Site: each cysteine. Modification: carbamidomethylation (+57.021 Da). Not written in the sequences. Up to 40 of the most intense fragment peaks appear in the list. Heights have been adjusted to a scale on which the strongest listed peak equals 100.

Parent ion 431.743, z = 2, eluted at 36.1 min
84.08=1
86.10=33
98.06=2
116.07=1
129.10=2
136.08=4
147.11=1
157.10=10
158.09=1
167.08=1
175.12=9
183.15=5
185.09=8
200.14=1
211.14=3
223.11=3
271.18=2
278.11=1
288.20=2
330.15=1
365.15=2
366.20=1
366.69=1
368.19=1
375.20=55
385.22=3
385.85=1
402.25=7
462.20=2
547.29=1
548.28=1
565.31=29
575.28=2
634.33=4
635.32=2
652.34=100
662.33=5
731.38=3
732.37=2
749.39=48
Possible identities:
1) IPSYNLR 0.99
PTMs: none | Molecular formula: C39H63N11O11 | Calculated monoisotopic mass: 861.4709 Da | Matched intensity: 94% | Bonds covered: 6 of 6 | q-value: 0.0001 | Observed mass: 861.471 Da
Matched peaks: {"L/I immonium": 86.10, "Y immonium": 136.08, "internal PS-CO": 157.10, "y1-NH3": 158.09, "internal PS-H2O": 167.08, "y1": 175.12, "a2": 183.15, "internal PS": 185.09, "b2": 211.14, "y2-NH3": 271.18, "internal YN": 278.11, "y2": 288.20, "internal SYN": 365.15, "y6-H2O^2": 366.20, "y6-NH3^2": 366.69, "y6^2": 375.20, "y3-NH3": 385.22, "y3": 402.25, "internal PSYN": 462.20, "a5": 547.29, "y4-NH3": 548.28, "y4": 565.31, "b5": 575.28, "y5-H2O": 634.33, "y5-NH3": 635.32, "y5": 652.34, "y6-H2O": 731.38, "y6-NH3": 732.37, "y6": 749.39}

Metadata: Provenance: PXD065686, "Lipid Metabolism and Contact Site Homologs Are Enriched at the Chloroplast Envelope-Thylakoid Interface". Organism of origin: Lathyrus oleraceus. Sample conditions: material: chloroplast membrane fraction; extract: sucrose gradient membrane fraction, in-gel tryptic digest. The proteins underwent trypsin digestion. Instrument for these spectra: Orbitrap Eclipse.